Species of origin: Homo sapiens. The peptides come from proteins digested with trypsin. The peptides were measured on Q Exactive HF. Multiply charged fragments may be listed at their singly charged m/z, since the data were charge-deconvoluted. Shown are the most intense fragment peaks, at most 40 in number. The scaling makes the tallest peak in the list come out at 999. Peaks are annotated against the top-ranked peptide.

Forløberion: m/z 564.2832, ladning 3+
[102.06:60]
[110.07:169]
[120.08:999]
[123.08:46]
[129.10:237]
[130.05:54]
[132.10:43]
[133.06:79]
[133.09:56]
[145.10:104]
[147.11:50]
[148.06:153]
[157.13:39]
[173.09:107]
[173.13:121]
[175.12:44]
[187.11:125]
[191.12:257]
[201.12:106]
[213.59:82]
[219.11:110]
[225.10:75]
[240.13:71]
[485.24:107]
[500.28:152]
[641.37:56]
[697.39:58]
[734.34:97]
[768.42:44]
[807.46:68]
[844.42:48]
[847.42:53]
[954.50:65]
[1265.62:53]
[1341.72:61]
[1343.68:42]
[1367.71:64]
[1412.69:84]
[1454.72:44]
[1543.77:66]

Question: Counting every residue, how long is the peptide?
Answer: It has 14 residues.

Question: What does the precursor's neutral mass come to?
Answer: Computed: 1689.828 Da. Method: (m/z − 1.00728) × 3.

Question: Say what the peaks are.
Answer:
y1+ +E 148.06
y4+ +HSL 485.24
y6+ +LV 697.39
y7+ +M[Oxidation] 844.42
b2+ +FA 219.11
b6+ 734.34
b7+ +L 847.42
y1-H2O+ 130.05
y12-H2O+ 1454.72
b12-H2O+ 1412.69
a2+ 191.12
int SL-CO 173.13
int SL 201.12
int HS 225.10
E immonium 102.06
H immonium 110.07
F immonium 120.08

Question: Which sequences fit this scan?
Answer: FAEKEELM[Oxidation]LVHSLE (prob. 99%)

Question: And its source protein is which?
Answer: Protein deacetylase HDAC6 (HDAC6, Q9UBN7), residues 135 to 148.

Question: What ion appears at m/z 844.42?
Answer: m/z 844.42 is labelled y7+, which refers to the last 7 residues (MLVHSLE), charge 1+.